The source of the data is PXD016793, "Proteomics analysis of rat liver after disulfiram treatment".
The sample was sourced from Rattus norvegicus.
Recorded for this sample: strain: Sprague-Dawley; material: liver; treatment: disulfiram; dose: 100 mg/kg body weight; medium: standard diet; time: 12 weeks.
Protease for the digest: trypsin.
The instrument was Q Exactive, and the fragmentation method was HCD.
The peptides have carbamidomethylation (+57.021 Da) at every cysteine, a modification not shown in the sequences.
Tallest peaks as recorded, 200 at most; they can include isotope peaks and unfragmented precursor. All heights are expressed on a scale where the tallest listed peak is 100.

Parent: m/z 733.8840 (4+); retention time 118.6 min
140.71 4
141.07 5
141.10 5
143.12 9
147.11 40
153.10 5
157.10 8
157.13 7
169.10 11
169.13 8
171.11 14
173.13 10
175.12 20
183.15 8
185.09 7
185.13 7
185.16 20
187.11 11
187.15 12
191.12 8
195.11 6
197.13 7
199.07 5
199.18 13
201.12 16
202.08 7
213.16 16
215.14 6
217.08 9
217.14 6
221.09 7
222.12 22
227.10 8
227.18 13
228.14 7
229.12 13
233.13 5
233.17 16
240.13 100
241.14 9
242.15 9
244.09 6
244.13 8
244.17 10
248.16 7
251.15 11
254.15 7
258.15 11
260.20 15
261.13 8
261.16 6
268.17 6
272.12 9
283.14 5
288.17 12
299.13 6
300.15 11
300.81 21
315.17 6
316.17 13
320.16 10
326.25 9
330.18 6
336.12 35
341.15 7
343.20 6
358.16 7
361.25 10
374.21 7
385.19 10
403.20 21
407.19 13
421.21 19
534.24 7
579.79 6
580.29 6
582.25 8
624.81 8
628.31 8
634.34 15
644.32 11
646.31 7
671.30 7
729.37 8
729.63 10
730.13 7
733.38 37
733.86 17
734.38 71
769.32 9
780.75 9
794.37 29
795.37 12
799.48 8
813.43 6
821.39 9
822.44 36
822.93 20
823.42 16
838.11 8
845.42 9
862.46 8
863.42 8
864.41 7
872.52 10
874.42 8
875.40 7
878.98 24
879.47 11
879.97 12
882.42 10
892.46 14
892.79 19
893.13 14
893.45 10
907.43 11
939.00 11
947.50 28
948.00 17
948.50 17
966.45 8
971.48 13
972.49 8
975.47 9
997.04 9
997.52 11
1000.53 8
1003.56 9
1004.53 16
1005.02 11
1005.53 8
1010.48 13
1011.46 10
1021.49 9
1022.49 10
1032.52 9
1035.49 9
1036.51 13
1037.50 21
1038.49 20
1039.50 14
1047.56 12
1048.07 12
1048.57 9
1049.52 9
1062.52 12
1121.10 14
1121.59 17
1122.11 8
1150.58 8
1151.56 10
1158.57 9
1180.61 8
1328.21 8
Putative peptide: EKYGDVFTVHLGPRPVVMLCGTDTIK (firm)
Modifications: only the fixed ones
Chemical formula: C131H210N34O38S2
Calculated monoisotopic mass: 2931.4987 Da
Precursor error: +2.8 ppm
Matched intensity: 37%
Bonds covered: 14 of 25
Residues whose order the peaks leave open: E1-K2, G4-D5, G12-L19, G21-D23
Annotation:
ion	m/z
y1	147.11
y2	260.20
y3	361.25
y6	634.34
y7	794.37
y15 2+	822.44
y16 2+	878.98
y17 2+	947.50
y18 2+	997.04
y19 2+	1047.56
y20 2+	1121.10
y21 3+	780.75
y23 3+	838.11
y24 3+	892.46
b2	258.15
b3	421.21
y15-H2O 2+	813.43
b2-H2O	240.13
b3-H2O	403.20
b7-H2O	821.39
b9-H2O	1021.49
b9-NH3	1022.49
b10-H2O	1158.57
b10-H2O 2+	579.79
b17-H2O 2+	939.00
b18-H2O 2+	1004.53
prec-H2O 4+	729.37
prec-NH3 4+	729.63
int(LGP)	268.17
int(GDV)	272.12
int(YGD)	336.12
b2-H2O iso1	241.14
b10-H2O 2+ iso1	580.29
y7 iso1	795.37
y16 2+ iso1	879.47
y16 2+ iso2	879.97
y24 3+ iso1	892.79
y24 3+ iso2	893.13
y17 2+ iso1	948.00
y17 2+ iso2	948.50
y19 2+ iso1	1048.07
y19 2+ iso2	1048.57